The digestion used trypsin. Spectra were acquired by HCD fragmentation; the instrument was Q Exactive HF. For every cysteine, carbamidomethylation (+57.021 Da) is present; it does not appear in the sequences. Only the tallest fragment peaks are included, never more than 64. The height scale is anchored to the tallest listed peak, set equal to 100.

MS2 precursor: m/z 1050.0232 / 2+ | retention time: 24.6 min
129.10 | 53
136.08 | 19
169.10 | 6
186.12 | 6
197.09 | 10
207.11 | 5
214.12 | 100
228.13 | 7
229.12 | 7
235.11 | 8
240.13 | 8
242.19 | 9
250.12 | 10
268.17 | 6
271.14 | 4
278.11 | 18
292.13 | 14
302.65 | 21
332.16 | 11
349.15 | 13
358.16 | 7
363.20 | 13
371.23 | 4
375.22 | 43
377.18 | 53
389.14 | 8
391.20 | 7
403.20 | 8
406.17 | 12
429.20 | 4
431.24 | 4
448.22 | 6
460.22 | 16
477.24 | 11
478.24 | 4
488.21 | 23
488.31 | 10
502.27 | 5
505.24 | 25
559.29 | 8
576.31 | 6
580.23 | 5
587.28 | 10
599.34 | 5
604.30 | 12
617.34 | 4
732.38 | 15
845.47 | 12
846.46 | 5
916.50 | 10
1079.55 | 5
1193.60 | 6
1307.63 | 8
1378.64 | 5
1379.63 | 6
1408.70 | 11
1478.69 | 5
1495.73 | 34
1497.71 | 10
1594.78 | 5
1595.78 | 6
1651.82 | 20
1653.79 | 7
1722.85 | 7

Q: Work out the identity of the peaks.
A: 214.12 b2; 377.18 b3; 375.22 y3; 1495.73 y13; 505.24 b5; 488.21 b5-NH3; 1651.82 y15; 136.08 immonium Y; 278.11 internal NY; 732.38 y6; 292.13 internal YAG; 349.15 internal NYA; 845.47 y7; 604.30 b6; 406.17 internal NYAG; 477.24 a5; 1408.70 y12; 916.50 y8; 587.28 b6-NH3; 488.31 y4; 250.12 internal NY-CO; 197.09 b2-NH3; 242.19 internal IK; 235.11 internal YA; 1307.63 y11; 358.16 internal LDE; 391.20 internal YAGV; 1722.85 y16; 229.12 y2-H2O; 228.13 internal AGV; 448.22 b4; 1193.60 y10; 186.12 a2; 1595.78 y14 M+1; 599.34 y5-H2O; 1478.69 y13-NH3; 1594.78 y14; 1079.55 y9; 207.11 internal YA-CO; 429.20 internal ALDE; 617.34 y5

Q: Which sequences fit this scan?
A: VNYAGVSTNNYALDEIKEV (high)

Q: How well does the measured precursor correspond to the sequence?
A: m/z (calc) = 1050.0182; error = +4.8 ppm.

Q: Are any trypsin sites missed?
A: Cleavage did not occur after K17; the total is 1.